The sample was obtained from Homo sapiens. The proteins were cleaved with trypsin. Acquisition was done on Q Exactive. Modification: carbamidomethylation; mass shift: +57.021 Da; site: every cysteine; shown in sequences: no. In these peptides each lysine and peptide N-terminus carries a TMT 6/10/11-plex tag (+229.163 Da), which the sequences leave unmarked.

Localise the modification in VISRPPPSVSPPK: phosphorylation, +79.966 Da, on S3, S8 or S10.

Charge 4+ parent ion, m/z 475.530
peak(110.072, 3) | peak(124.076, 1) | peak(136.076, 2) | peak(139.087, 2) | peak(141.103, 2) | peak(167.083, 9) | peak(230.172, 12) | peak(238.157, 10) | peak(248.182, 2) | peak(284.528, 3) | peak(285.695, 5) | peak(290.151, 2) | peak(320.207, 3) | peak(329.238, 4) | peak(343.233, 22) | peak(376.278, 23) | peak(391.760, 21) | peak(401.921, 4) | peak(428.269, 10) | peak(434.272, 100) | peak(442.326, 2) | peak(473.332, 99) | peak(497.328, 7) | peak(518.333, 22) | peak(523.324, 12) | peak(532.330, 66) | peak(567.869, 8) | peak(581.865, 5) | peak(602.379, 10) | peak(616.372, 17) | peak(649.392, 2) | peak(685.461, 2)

It is S10, and not S8, that fits b8++ at 532.330 and b9++ at 581.865. The site that agrees with b4++ at 343.233, b5++ at 391.760 and b8++ at 532.330 is S10 and not S3. Result: site S10, VISRPPPSVS(ph)PPK.

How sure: 98%
Fragment matches: 376.278 (y1 +K), 473.332 (y2 +P), 285.695 (y3++ +P), 329.238 (b1 +V), 442.326 (b2 +I), 685.461 (b4 +SR), 343.233 (b4++), 391.760 (b5++ +P), 532.330 (b8++ +PPS), 581.865 (b9++ +V), 320.207 (y4-H3PO4++), 523.324 (b8-H2O++), 616.372 (b10-H3PO4++), 230.172 (tag ion)